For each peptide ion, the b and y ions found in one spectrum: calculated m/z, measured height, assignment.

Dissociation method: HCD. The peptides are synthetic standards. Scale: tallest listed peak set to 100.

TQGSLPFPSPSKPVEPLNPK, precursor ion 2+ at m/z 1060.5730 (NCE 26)
230.114; 12% "b2",
244.166; 38% "y2",
358.208; 14% "y3",
374.167; 10% "b4",
487.251; 19% "b5",
568.345; 37% "y5",
695.390; 25% "y13²⁺",
697.388; 6% "y6",
731.372; 11% "b7",
768.925; 4% "y14²⁺",
817.451; 100% "y15²⁺",
873.993; 16% "y16²⁺",
893.509; 24% "y8",
915.457; 6% "b9",
938.994; 7% "b18²⁺",
946.020; 21% "y18²⁺",
1010.049; 4% "y19²⁺",
1205.689; 17% "y11",
1227.637; 4% "b12",
1292.721; 6% "y12",
1389.774; 58% "y13",
1552.801; 19% "b15",
1633.895; 55% "y15",
1762.937; 4% "b17",
1876.980; 14% "b18"

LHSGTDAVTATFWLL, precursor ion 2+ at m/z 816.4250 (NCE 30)
132.102; 21% "y1",
245.186; 89% "y2",
251.150; 45% "b2",
338.182; 11% "b3",
391.196; 6% "b8²⁺",
431.265; 14% "y3",
441.719; 27% "b9²⁺",
477.238; 11% "b10²⁺",
527.762; 21% "b11²⁺",
601.296; 11% "b12²⁺",
611.278; 16% "b6",
682.315; 39% "b7",
694.336; 32% "b13²⁺",
750.878; 7% "b14²⁺",
781.384; 97% "b8",
882.432; 28% "b9",
953.469; 48% "b10",
1054.516; 52% "b11",
1201.585; 100% "b12",
1387.664; 40% "b13"

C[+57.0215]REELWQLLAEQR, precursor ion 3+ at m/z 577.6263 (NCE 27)
175.119; 4% "y1",
303.178; 17% "y2",
308.674; 9% "y5²⁺",
317.139; 1% "b2",
344.658; 3% "b5²⁺",
365.216; 4% "y6²⁺",
429.246; 3% "y7²⁺",
432.220; 26% "y3",
437.697; 28% "b6²⁺",
501.727; 46% "b7²⁺",
503.257; 100% "y4",
522.285; 1% "y8²⁺",
558.269; 28% "b8²⁺",
575.224; 15% "b4",
614.811; 3% "b9²⁺",
616.341; 93% "y5",
650.329; 1% "b10²⁺",
688.308; 79% "b5",
729.425; 74% "y6",
857.484; 25% "y7",
874.388; 38% "b6",
1002.446; 40% "b7",
1043.563; 2% "y8",
1115.530; 16% "b8"

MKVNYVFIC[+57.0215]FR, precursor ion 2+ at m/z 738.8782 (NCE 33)
175.119; 17% "y1",
260.143; 48% "b2",
322.187; 6% "y2",
359.211; 39% "b3",
473.254; 5% "b4",
482.218; 15% "y3",
578.288; 3% "b9²⁺",
595.302; 17% "y4",
609.310; 6% "y9²⁺",
636.317; 10% "b5",
673.358; 23% "y10²⁺",
735.386; 8% "b6",
742.370; 66% "y5",
841.439; 63% "y6",
995.538; 2% "b8",
1004.502; 43% "y7",
1118.545; 100% "y8",
1217.614; 98% "y9"

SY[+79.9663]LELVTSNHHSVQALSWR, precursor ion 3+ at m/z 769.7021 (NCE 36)
175.119; 20% "y1",
331.069; 100% "b2",
361.198; 3% "y2",
444.153; 33% "b3",
448.230; 10% "y3",
542.288; 11% "y9²⁺",
561.314; 3% "y4",
573.196; 17% "b4",
610.818; 7% "y10²⁺",
632.352; 11% "y5",
667.839; 8% "y11²⁺",
760.410; 17% "y6",
761.879; 21% "y13²⁺",
811.413; 23% "y14²⁺",
859.478; 17% "y7",
867.955; 15% "y15²⁺",
932.477; 9% "y16²⁺",
946.510; 51% "y8",
1083.569; 41% "y9",
1220.628; 4% "y10",
1522.751; 3% "y13"

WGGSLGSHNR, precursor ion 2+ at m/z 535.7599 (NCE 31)
175.119; 15% "y1",
244.108; 17% "b2",
285.641; 3% "y5²⁺",
289.162; 15% "y2",
301.130; 9% "b3",
342.183; 5% "y6²⁺",
385.699; 5% "y7²⁺",
388.162; 5% "b4",
414.210; 19% "y8²⁺",
426.221; 14% "y3",
442.720; 29% "y9²⁺",
501.246; 4% "b5",
513.253; 34% "y4",
570.274; 100% "y5",
683.358; 31% "y6",
770.390; 23% "y7",
827.412; 48% "y8",
884.433; 100% "y9"

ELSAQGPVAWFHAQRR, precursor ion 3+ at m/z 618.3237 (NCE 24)
175.119; 2% "y1",
243.134; 9% "b2",
330.166; 3% "b3",
500.765; 1% "y7²⁺",
529.262; 2% "b5",
536.283; 4% "y8²⁺",
585.818; 2% "y9²⁺",
634.344; 21% "y10²⁺",
662.855; 100% "y11²⁺",
726.884; 49% "y12²⁺",
762.403; 20% "y13²⁺",
805.919; 81% "y14²⁺",
862.461; 2% "y15²⁺"

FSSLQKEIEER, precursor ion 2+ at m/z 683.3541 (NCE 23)
175.119; 33% "y1",
235.108; 10% "b2",
304.162; 80% "y2",
322.140; 11% "b3",
433.204; 10% "y3",
435.224; 9% "b4",
522.788; 23% "y8²⁺",
546.288; 31% "y4",
563.282; 10% "b5",
566.304; 100% "y9²⁺",
609.820; 56% "y10²⁺",
675.331; 77% "y5",
691.377; 9% "b6",
803.426; 66% "y6",
820.420; 20% "b7",
931.484; 71% "y7",
1044.568; 10% "y8",
1062.547; 60% "b9",
1131.600; 21% "y9",
1191.589; 9% "b10"

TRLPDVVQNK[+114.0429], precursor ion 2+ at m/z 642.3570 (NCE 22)
258.156; 7% "b2",
261.156; 47% "y1",
371.240; 19% "b3",
375.199; 57% "y2",
503.257; 41% "y3",
583.320; 25% "b5",
602.326; 41% "y4",
682.388; 50% "b6",
701.394; 11% "y5",
781.457; 100% "b7",
909.515; 92% "b8",
913.474; 17% "y7",
1023.558; 55% "b9",
1026.558; 9% "y8"